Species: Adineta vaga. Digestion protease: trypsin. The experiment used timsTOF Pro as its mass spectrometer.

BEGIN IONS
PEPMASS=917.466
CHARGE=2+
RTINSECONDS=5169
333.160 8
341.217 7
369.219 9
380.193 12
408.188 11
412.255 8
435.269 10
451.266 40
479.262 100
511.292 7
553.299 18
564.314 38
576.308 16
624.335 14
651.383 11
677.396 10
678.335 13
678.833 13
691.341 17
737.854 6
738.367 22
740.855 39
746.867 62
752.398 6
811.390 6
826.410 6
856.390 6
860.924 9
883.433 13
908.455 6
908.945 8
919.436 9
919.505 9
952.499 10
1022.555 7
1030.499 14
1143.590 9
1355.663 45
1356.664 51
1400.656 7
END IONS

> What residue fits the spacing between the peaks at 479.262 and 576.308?
A difference of 97.046 is observed; it matches proline (P), residue mass 97.053.

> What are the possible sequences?
VLEHPDIFGFDEFLR [confident, 99%]

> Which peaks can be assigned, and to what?
mz,ion
380.193,LEH internal
435.269,y3
451.266,a4
479.262,b4
564.314,y4
576.308,b5
678.335,y11++
678.833,y11++ iso1
691.341,b6
737.854,y12-H2O++
746.867,y12++
811.390,y13++
826.410,y6
883.433,y7
908.455,p-H2O++
908.945,p-NH3++
1030.499,y8
1143.590,y9
1355.663,y11
1356.664,y11 iso1